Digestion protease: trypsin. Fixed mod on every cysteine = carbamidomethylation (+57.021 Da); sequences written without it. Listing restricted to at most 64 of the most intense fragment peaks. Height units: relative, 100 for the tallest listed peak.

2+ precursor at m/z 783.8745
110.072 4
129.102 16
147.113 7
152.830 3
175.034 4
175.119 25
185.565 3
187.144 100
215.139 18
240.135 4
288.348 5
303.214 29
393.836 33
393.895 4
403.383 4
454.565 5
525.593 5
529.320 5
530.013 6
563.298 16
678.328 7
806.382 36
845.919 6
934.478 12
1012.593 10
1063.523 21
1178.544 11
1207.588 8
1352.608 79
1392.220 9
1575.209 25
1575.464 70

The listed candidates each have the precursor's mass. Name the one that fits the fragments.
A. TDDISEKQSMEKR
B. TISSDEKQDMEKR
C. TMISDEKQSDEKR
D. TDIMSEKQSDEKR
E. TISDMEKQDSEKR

(B)
The matched b and y ions number 3 for A, 10 for B, 2 for C, 2 for D and 4 for E.

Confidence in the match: 0.99
Identified fragments: 175.12 y1+, 303.21 y2+, 563.30 y4+, 678.33 y5+, 806.38 y6+, 934.48 y7+, 1063.52 y8+, 1178.54 y9+, 1352.61 y11+, 215.14 b2+, 187.14 a2+